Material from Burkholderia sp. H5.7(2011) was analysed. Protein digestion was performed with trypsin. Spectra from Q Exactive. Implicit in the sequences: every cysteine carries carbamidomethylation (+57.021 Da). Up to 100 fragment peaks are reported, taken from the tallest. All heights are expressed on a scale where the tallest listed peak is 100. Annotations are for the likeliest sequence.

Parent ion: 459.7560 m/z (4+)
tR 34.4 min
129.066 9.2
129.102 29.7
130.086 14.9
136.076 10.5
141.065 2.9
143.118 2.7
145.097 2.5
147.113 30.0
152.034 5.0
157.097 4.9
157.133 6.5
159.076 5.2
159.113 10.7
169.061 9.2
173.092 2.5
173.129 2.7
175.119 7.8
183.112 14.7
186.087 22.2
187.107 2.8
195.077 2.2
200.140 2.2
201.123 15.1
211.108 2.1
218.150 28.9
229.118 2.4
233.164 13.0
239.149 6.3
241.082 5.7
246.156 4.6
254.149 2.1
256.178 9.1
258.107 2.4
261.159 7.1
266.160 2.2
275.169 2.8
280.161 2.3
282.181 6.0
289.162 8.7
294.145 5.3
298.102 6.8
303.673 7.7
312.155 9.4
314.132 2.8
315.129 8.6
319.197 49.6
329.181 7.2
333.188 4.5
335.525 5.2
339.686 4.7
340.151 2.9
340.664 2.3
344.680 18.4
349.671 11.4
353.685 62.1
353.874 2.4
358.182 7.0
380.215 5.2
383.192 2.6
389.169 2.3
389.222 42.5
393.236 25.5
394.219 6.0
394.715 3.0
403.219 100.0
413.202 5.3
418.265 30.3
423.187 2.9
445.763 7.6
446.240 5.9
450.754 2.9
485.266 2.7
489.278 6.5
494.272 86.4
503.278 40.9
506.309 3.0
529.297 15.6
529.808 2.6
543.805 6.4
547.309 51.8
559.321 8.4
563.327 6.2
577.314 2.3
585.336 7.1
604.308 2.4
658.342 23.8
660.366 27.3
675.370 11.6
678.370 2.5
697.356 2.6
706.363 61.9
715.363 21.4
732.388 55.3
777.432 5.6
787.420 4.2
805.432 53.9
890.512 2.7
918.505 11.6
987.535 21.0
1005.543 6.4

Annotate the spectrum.
129.102 [y1-H2O] | 130.086 [y1-NH3] | 145.097 [TA-CO internal] | 147.113 [y1] | 157.097 [VG internal] | 159.113 [SV-CO internal] | 173.092 [TA internal] | 186.087 [GQ internal] | 187.107 [SV internal] | 200.140 [y2-H2O] | 201.123 [y2-NH3] | 211.108 [EV-H2O internal] | 218.150 [y2] | 229.118 [EV internal] | 239.149 [b2-NH3] | 256.178 [b2] | 258.107 [QE internal] | 280.161 [b5-H2O++] | 289.162 [b5++] | 314.132 [PSE internal] | 315.129 [GQE internal] | 319.197 [y3] | 329.181 [y6-H2O++] | 344.680 [b6-H2O++] | 353.685 [b6++] | 358.182 [y7-NH3++] | 393.236 [b3] | 394.219 [b7-H2O++] | 403.219 [b7++] | 413.202 [PSEV internal] | 418.265 [y4] | 450.754 [b8-H2O++] | 494.272 [b9-H2O++] | 503.278 [b9++] | 529.297 [y5-H2O] | 543.805 [b10-H2O++] | 547.309 [y5] | 658.342 [y6-NH3] | 675.370 [y6] | 678.370 [a6] | 706.363 [b6] | 715.363 [y7-NH3] | 732.388 [y7] | 777.432 [a7] | 787.420 [b7-H2O] | 805.432 [b7] | 918.505 [precursor++] | 987.535 [b9-H2O] | 1005.543 [b9]

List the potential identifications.
VRHPSEVLSVGQEVTAK
Assignment confidence: firm, 99%

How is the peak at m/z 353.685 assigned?
Assignment for m/z 353.685: b6++, i.e. the first 6 residues (VRHPSE), charge 2+.

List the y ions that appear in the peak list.
y1, y2, y3, y4, y5, y6 and y7.

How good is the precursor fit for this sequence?
The calculated value is m/z 459.7548, and the resulting error is +2.6 ppm.